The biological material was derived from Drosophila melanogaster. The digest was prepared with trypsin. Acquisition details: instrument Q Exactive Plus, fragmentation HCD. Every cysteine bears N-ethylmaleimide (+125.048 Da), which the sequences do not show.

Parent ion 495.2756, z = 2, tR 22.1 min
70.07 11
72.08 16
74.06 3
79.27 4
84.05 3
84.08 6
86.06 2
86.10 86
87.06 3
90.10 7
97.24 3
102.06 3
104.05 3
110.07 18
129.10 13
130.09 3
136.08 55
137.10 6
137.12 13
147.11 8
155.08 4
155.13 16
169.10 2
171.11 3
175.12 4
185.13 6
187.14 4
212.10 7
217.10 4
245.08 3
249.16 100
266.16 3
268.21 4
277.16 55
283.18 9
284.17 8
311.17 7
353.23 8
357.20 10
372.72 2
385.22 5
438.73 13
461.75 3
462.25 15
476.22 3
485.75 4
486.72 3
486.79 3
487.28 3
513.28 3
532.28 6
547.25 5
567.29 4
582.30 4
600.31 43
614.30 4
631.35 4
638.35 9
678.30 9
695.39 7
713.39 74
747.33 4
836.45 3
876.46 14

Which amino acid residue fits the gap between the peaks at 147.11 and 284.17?
Difference 137.06, in line with histidine (H) (residue mass 137.06).

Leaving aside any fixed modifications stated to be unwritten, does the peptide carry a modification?
The answer is no.

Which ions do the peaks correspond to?
74.06,immonium T
84.05,immonium Q-NH3
84.08,immonium K-NH3
86.10,immonium L/I
110.07,immonium H
129.10,y1-H2O
130.09,y1-NH3
136.08,immonium Y
147.11,y1
249.16,a2
266.16,y2-H2O
277.16,b2
284.17,y2
357.20,y6(2+)
385.22,y3
438.73,y7(2+)
513.28,y4
582.30,y5-H2O
600.31,y5
695.39,y6-H2O
713.39,y6
876.46,y7

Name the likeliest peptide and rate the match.
LYISQTHK
Probability: 0.99

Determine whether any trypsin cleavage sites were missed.
There are none.

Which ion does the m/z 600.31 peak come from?
m/z 600.31 corresponds to y5, i.e. the last 5 residues (SQTHK), charge 1+.

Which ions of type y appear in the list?
y1, y2, y3, y4, y5, y6 and y7.

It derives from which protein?
UBX domain-containing protein 7 (CG8892-RC, C8VV52), residues 443 to 450 (shared; other genes: 1).